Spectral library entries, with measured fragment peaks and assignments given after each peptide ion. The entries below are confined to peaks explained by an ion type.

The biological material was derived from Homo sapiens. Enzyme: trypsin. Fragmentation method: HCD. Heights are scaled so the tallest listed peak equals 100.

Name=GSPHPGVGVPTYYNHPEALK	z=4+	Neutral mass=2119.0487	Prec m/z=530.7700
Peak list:
102.055; 14 <imm(E)>,
110.071; 100 <imm(H)>,
117.066; 15 <a2>,
129.102; 53 <y1-H2O>,
130.086; 34 <y1-NH3>,
136.076; 44 <imm(Y)>,
145.061; 16 <b2>,
147.113; 51 <y1>,
155.081; 17 <int(PG)>,
171.113; 57 <int(PT-CO)>,
181.097; 18 <int(PT-H2O)>,
199.108; 34 <int(PT)>,
207.124; 25 <int(PH-CO)>,
235.119; 60 <int(PH)>,
254.149; 13 <int(PGV)>,
260.196; 12 <y2>,
298.139; 22 <int(PEA)>,
311.170; 21 <int(PGVG)>,
331.233; 16 <y3>,
351.177; 11 <a4>,
379.172; 29 <b4>,
444.891; 15 <y11(3+)>,
545.282; 17 <int(PHPGVG)>,
557.329; 76 <y5>,
567.782; 20 <y9(2+)>,
618.304; 23 <y10(2+)>,
632.314; 13 <b7>,
661.340; 13 <a8>,
666.830; 24 <y11(2+)>,
671.323; 19 <b8-H2O>,
689.335; 90 <b8>,
694.388; 20 <y6>,
760.410; 16 <a9>,
788.404; 35 <b9>,
808.430; 25 <y7>,
971.495; 25 <y8>,
1134.553; 17 <y9>
$$$$
Estimated probability: 99%

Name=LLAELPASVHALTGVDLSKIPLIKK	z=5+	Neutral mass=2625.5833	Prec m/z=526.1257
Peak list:
129.102; 87 <y1-H2O>,
130.086; 12 <y1-NH3>,
141.102; 8 <int(PA-CO)>,
147.113; 25 <y1>,
157.133; 12 <int(LA-CO)>,
169.097; 8 <int(PA)>,
173.092; 40 <int(AE-CO)>,
183.149; 7 <int(LP-CO)>,
185.128; 14 <int(LA)>,
197.128; 7 <int(LT-H2O)>,
199.180; 100 <a2>,
201.087; 73 <int(AE)>,
201.123; 9 <int(LS)>,
209.103; 7 <int(HA)>,
211.144; 20 <int(LP)>,
215.139; 19 <int(LT)>,
216.134; 21 <int(SK)>,
227.175; 55 <b2>,
238.118; 7 <int(PAS-H2O)>,
242.186; 12 <int(KI)>,
243.134; 7 <int(EL)>,
256.129; 9 <int(PAS)>,
275.207; 31 <y2>,
298.212; 19 <b3>,
314.171; 30 <int(LAE)>,
324.228; 18 <int(IPL)>,
329.218; 7 <int(LSK)>,
388.291; 12 <y3>,
395.204; 8 <int(ASVH)>,
399.259; 11 <a4>,
427.254; 30 <b4>,
452.322; 12 <int(KIPL)>,
463.822; 11 <y8(2+)>,
492.255; 14 <int(PASVH)>,
520.364; 11 <y9(2+)>,
563.293; 15 <int(PASVHA)>,
577.878; 12 <y10(2+)>,
598.428; 82 <y5>,
664.073; 8 <y19(3+)>,
696.423; 35 <y20(3+)>,
706.446; 9 <y13(2+)>,
711.512; 25 <y6>,
798.507; 12 <y15(2+)>,
799.009; 13 <y15(2+)+i>,
839.607; 10 <y7>,
867.037; 14 <y16(2+)>,
926.639; 18 <y8>,
1154.748; 8 <y10>
$$$$
Estimated probability: 99%

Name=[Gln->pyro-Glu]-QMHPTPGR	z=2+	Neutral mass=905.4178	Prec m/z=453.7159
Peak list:
101.071; 1 <imm(Q)>,
104.053; 4 <imm(M)>,
110.072; 61 <imm(H)>,
112.087; 2 <imm(R-NH3)>,
158.093; 3 <y1-NH3>,
175.119; 11 <y1>,
264.151; 3 <y5(2+)>,
312.165; 4 <y3-NH3>,
323.675; 2 <y6-H2O(2+)>,
329.194; 14 <y3>,
332.680; 10 <y6(2+)>,
352.144; 25 <a3>,
380.139; 49 <b3>,
430.240; 7 <y4>,
444.711; 5 <parent-H2O(2+)>,
509.284; 10 <y5-H2O>,
527.294; 100 <y5>,
560.228; 2 <b5-H2O>,
578.240; 4 <b5>
$$$$
Estimated probability: 99%